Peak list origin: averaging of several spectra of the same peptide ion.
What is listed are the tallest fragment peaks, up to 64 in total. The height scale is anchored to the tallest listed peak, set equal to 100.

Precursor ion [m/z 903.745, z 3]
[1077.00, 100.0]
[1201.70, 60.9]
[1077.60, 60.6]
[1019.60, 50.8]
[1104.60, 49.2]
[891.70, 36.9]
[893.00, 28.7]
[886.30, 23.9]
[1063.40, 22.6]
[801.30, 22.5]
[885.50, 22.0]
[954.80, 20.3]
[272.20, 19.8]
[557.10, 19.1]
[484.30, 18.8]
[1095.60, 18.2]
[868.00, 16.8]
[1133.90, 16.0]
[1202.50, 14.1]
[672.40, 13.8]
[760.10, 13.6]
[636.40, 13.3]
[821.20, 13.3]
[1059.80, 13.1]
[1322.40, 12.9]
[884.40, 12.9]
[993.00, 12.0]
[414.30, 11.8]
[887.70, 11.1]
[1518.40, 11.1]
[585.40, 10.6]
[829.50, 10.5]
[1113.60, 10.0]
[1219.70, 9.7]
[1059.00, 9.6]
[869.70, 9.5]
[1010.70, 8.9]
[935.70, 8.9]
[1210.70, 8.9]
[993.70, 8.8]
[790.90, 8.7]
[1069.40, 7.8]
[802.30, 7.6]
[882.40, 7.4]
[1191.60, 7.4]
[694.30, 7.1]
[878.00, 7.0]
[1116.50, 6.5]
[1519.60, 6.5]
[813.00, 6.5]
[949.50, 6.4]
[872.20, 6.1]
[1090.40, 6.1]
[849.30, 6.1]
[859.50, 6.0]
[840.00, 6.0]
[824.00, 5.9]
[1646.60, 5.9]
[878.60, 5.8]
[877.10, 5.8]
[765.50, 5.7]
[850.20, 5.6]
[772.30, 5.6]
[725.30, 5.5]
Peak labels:
272.20,y2
484.30,y4
585.40,y5
672.40,y6
801.30,y7
1063.40,y9
1191.60,y10
694.30,y12^2
772.30,y13^2
821.20,y14^2
849.30,y15^2
878.00,y16^2
935.70,y17^2
993.00,y18^2
1077.00,y20^2
790.90,y22^3
557.10,b5
725.30,b7
1069.40,b11
1322.40,b13
1518.40,b15
760.10,b15^2
1646.60,b16
824.00,b16^2
954.80,b18^2
1019.60,b19^2
1113.60,b21^2
1219.70,b23^2
882.40,y8-H2O
1104.60,b21-H2O^2
1210.70,b23-H2O^2
802.30,y7 M+1
1519.60,b15 M+1
Candidates:
1. Q[Gln->pyro-Glu]LDGC[Carbamidomethyl]PADDGGPRPVQYVESTPDPR, high, 99%
Modified residues: cyclisation to pyroglutamate on Q1 and carbamidomethylation on C5
Elemental formula: C114H173N33O42S
Monoisotopic mass: 2708.2137 Da
Matched intensity: 53%
Stretches of unproven order: Q1-D3, G4-C5, P6-A7, P14-V15, Y17-V18, P22-D23, P24-R25

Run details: Sample source (organism): Rattus norvegicus. Which fragmentation method? CID. Fragment masses are of low resolution, good to about 0.5 m/z.